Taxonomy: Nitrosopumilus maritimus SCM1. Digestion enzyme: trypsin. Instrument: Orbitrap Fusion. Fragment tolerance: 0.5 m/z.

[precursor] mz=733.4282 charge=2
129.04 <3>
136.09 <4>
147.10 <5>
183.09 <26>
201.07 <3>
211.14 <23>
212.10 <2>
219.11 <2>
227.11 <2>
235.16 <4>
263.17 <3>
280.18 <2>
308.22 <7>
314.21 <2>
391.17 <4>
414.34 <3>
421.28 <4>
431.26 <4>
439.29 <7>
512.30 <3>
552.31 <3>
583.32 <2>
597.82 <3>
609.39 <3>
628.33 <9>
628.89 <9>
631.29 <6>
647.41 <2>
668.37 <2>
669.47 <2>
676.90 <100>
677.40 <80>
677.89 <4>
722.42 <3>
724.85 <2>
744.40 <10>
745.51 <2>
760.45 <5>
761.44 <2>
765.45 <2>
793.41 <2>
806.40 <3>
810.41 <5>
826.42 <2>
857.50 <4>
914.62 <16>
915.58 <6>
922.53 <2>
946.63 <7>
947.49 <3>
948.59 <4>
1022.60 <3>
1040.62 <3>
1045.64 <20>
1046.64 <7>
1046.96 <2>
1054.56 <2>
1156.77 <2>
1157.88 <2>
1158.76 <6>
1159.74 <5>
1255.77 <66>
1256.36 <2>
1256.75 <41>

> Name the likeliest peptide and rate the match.
IPPIMGLIAEQGVK - confident

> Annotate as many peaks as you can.
y1	147.10
y4	431.26
y6	631.29
y7	744.40
y8	857.50
y9	914.62
y10	1045.64
y11	1158.76
y12	1255.77
y12^2	628.33
y13^2	676.90
b2	211.14
b3	308.22
b4	421.28
b5	552.31
b6	609.39
b7	722.42
y1-18	129.04
y4-17	414.34
a2	183.09
a3	280.18
y7 M+1	745.51
y9 M+1	915.58
y10 M+1	1046.64
y11 M+1	1159.74

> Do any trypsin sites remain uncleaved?
Zero missed sites.

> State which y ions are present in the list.
y1, y4, y6, y7, y8, y9, y10, y11, y12 and y13.

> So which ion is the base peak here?
The ion y13^2 gives the peak at m/z 676.90; it corresponds to the last 13 residues (PPIMGLIAEQGVK), charge 2+.